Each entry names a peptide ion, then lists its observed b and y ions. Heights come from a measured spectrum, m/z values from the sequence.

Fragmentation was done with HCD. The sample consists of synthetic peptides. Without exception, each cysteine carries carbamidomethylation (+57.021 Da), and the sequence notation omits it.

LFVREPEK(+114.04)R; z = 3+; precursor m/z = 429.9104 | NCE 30
BEGIN PEAKS
	175.119 [3.0] "y1"
	261.160 [3.0] "b2"
	417.257 [9.0] "y2"
	464.752 [5.0] "y6(2+)"
	514.286 [76.0] "y7(2+)"
	546.299 [1.0] "y3"
	587.820 [100.0] "y8(2+)"
	643.352 [6.0] "y4"
	645.372 [1.0] "b5"
	772.395 [3.0] "y5"
END PEAKS

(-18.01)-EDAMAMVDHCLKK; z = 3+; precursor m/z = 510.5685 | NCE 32
BEGIN PEAKS
	147.113 [17.0] "y1"
	227.066 [6.0] "b2"
	275.208 [7.0] "y2"
	298.103 [21.0] "b3"
	343.194 [7.0] "y5(2+)"
	388.292 [2.0] "y3"
	400.708 [9.0] "y6(2+)"
	429.144 [13.0] "b4"
	450.242 [25.0] "y7(2+)"
	500.181 [5.0] "b5"
	515.762 [48.0] "y8(2+)"
	548.323 [8.0] "y4"
	551.281 [100.0] "y9(2+)"
	616.801 [26.0] "y10(2+)"
	652.320 [8.0] "y11(2+)"
	685.381 [14.0] "y5"
	709.833 [1.0] "y12(2+)"
	800.408 [20.0] "y6"
	899.477 [15.0] "y7"
	1030.517 [4.0] "y8"
	1101.554 [2.0] "y9"
END PEAKS

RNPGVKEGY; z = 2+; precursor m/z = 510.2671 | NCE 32
BEGIN PEAKS
	182.081 [36.0] "y1"
	239.103 [22.0] "y2"
	271.151 [24.0] "b2"
	391.219 [70.0] "b7(2+)"
	419.730 [47.0] "b8(2+)"
	425.226 [14.0] "b4"
	524.294 [100.0] "b5"
	652.389 [68.0] "b6"
	749.383 [17.0] "y7"
	781.432 [15.0] "b7"
END PEAKS

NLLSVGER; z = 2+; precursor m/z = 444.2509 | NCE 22
BEGIN PEAKS
	175.119 [3.0] "y1"
	228.134 [41.0] "b2"
	330.687 [3.0] "y6(2+)"
	341.218 [24.0] "b3"
	361.183 [15.0] "y3"
	387.229 [2.0] "y7(2+)"
	428.250 [3.0] "b4"
	460.251 [13.0] "y4"
	547.283 [75.0] "y5"
	660.367 [100.0] "y6"
	773.452 [2.0] "y7"
END PEAKS

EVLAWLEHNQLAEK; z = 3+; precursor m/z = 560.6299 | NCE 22
BEGIN PEAKS
	147.113 [3.0] "y1"
	229.118 [14.0] "b2"
	342.202 [2.0] "b3"
	347.193 [2.0] "y3"
	420.222 [6.0] "y7(2+)"
	484.743 [11.0] "y8(2+)"
	541.285 [70.0] "y9(2+)"
	634.325 [100.0] "y10(2+)"
	669.844 [90.0] "y11(2+)"
	702.378 [2.0] "y6"
	726.386 [73.0] "y12(2+)"
	775.920 [2.0] "y13(2+)"
	839.437 [3.0] "y7"
	968.480 [3.0] "y8"
END PEAKS

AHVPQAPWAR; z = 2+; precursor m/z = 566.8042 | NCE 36
BEGIN PEAKS
	175.119 [7.0] "y1"
	209.103 [97.0] "b2"
	308.172 [34.0] "b3"
	413.222 [3.0] "y7(2+)"
	529.288 [5.0] "y4"
	600.325 [4.0] "y5"
	728.384 [3.0] "y6"
	825.437 [100.0] "y7"
	924.505 [18.0] "y8"
END PEAKS

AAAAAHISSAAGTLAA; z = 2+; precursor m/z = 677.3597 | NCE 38
BEGIN PEAKS
	143.081 [100.0] "b2"
	161.092 [75.0] "y2"
	214.119 [39.0] "b3"
	285.156 [29.0] "b4"
	356.193 [16.0] "b5"
	493.252 [41.0] "b6"
	606.336 [44.0] "b7"
	641.841 [16.0] "y15(2+)"
	693.368 [16.0] "b8"
	780.400 [14.0] "b9"
	851.437 [25.0] "b10"
	922.474 [12.0] "b11"
	979.496 [29.0] "b12"
	1080.543 [20.0] "b13"
END PEAKS

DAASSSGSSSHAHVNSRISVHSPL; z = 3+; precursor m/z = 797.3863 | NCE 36
BEGIN PEAKS
	132.102 [4.0] "y1"
	187.071 [98.0] "b2"
	229.155 [100.0] "y2"
	258.108 [38.0] "b3"
	316.187 [18.0] "y3"
	345.140 [10.0] "b4"
	453.246 [3.0] "y4"
	777.418 [7.0] "y14(2+)"
	864.450 [4.0] "y16(2+)"
	876.406 [7.0] "b18(2+)"
	907.966 [5.0] "y17(2+)"
	919.922 [6.0] "b19(2+)"
	936.477 [8.0] "y18(2+)"
	969.457 [3.0] "b20(2+)"
	979.993 [11.0] "y19(2+)"
	995.563 [3.0] "y9"
	1023.509 [10.0] "y20(2+)"
	1037.986 [3.0] "b21(2+)"
	1067.025 [14.0] "y21(2+)"
	1081.502 [5.0] "b22(2+)"
	1109.606 [11.0] "y10"
	1208.675 [8.0] "y11"
	1345.734 [7.0] "y12"
	1416.771 [5.0] "y13"
END PEAKS

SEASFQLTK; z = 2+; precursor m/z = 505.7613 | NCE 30
BEGIN PEAKS
	147.113 [9.0] "y1"
	217.082 [65.0] "b2"
	248.160 [11.0] "y2"
	288.119 [8.0] "b3"
	361.245 [11.0] "y3"
	489.303 [8.0] "y4"
	636.372 [14.0] "y5"
	723.404 [37.0] "y6"
	794.441 [100.0] "y7"
	923.483 [3.0] "y8"
END PEAKS